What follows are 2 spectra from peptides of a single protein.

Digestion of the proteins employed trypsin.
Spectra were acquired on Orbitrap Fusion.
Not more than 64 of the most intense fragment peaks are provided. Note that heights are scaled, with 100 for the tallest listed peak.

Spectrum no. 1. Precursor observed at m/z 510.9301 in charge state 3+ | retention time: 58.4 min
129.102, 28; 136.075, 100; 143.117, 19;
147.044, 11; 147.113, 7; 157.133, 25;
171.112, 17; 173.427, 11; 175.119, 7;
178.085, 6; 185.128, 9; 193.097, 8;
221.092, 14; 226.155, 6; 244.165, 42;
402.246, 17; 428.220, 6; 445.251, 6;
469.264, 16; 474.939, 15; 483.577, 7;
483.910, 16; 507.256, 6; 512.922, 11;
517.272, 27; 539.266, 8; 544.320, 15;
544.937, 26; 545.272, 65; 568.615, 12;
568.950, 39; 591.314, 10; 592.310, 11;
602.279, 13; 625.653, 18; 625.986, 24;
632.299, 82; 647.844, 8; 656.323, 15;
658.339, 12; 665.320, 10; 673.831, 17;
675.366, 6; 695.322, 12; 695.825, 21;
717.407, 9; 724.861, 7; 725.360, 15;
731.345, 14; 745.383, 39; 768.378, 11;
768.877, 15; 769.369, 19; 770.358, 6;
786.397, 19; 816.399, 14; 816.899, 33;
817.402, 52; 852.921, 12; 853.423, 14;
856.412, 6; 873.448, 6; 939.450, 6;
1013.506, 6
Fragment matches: [(175.119, "y1"), (402.246, "y3"), (517.272, "y4"), (632.299, "y5"), (745.383, "y6"), (873.448, "y7"), (673.831, "y11^2"), (185.128, "b2"), (658.339, "b6"), (786.397, "b7"), (856.412, "y7-17"), (428.220, "y7-18^2"), (665.320, "y11-17^2"), (769.369, "b7-17"), (157.133, "a2")]
Possible peptides:
- ALKSEEQLDDNLR (high, 99%)

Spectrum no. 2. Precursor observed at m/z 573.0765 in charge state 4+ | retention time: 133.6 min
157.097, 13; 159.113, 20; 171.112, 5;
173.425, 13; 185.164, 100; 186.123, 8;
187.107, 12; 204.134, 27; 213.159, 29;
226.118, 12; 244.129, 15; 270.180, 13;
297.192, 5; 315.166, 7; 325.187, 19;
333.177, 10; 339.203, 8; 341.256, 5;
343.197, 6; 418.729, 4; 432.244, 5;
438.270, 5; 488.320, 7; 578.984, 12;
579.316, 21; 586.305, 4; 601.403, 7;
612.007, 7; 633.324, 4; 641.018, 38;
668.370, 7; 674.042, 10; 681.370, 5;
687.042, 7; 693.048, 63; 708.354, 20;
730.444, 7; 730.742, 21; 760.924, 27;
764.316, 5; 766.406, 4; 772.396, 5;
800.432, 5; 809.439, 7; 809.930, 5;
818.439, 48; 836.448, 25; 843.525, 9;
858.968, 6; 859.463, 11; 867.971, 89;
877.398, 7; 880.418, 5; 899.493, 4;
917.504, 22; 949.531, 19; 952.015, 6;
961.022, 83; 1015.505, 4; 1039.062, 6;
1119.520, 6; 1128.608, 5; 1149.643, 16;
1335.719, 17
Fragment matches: [(204.134, "y2"), (333.177, "y3"), (432.244, "y4"), (579.316, "y5"), (708.354, "y6"), (836.448, "y7"), (418.729, "y7^2"), (949.531, "y8"), (1149.643, "y10"), (1335.719, "y11"), (668.370, "y11^2"), (760.924, "y13^2"), (818.439, "y14^2"), (867.971, "y15^2"), (578.984, "y15^3"), (917.504, "y16^2"), (612.007, "y16^3"), (961.022, "y17^2"), (641.018, "y17^3"), (674.042, "y18^3"), (1039.062, "y19^2"), (693.048, "y19^3"), (730.742, "y20^3"), (213.159, "b2"), (270.180, "b3"), (186.123, "y2-18"), (187.107, "y2-17"), (315.166, "y3-18"), (809.439, "y14-18^2"), (809.930, "y14-17^2"), (858.968, "y15-18^2"), (859.463, "y15-17^2"), (952.015, "y17-18^2"), (438.270, "b5-18"), (185.164, "a2"), (157.097, "internal-GV"), (171.112, "internal-LG"), (226.118, "internal-GVS-18"), (244.129, "internal-GVS"), (343.197, "internal-GVSV")]
Possible peptides:
- VLGVSVVDGKWSIIKEFVEGK (high, 99%)

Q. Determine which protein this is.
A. Phosphotransferase (ABID13_002155, A0A3E2V3K6, Enterocloster citroniae).

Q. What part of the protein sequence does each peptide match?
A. VLGVSVVDGKWSIIKEFVEGK (55-75), ALKSEEQLDDNLR (120-132).

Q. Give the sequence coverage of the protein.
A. That is 34 of 249 residues, so 14%.